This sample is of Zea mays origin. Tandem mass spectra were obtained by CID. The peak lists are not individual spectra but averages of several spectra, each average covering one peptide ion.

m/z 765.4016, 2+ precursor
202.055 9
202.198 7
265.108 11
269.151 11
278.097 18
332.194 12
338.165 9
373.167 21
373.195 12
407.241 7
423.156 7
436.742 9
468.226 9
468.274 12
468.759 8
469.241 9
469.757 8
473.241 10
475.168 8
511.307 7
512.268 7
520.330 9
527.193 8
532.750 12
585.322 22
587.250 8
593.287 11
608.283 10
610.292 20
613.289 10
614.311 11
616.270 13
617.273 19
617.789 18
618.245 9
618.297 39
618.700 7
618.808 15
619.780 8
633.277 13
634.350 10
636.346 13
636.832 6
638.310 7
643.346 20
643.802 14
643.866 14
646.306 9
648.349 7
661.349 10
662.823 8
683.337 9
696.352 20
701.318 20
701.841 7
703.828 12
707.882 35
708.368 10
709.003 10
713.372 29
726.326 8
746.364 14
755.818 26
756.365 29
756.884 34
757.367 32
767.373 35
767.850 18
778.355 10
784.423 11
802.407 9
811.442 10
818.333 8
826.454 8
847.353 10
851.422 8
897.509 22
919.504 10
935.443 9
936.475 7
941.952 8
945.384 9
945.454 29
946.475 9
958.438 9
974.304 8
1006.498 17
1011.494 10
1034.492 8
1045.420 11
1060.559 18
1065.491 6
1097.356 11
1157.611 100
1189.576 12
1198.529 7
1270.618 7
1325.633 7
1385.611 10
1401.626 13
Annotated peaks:
332.194 → y3
373.167 → b3
473.241 → b8(2+)
585.322 → y6
616.270 → b5-NH3
633.277 → b5
643.346 → y12(2+)
683.337 → b13-H2O(2+)
696.352 → y7-NH3
707.882 → y13(2+)
713.372 → y7
746.364 → b6
756.365 → precursor-H2O(2+)
756.884 → precursor-NH3(2+)
767.373 → y8-NH3
784.423 → y8
897.509 → y9
945.454 → b8
1060.559 → y10
1157.611 → y11
Best hit: DEKPYLAQGPVANK - confident, 99%
Theoretical neutral mass: 1528.7886 Da; Intensity explained: 36%; Order not shown by the fragments: G9-V11, A12-K14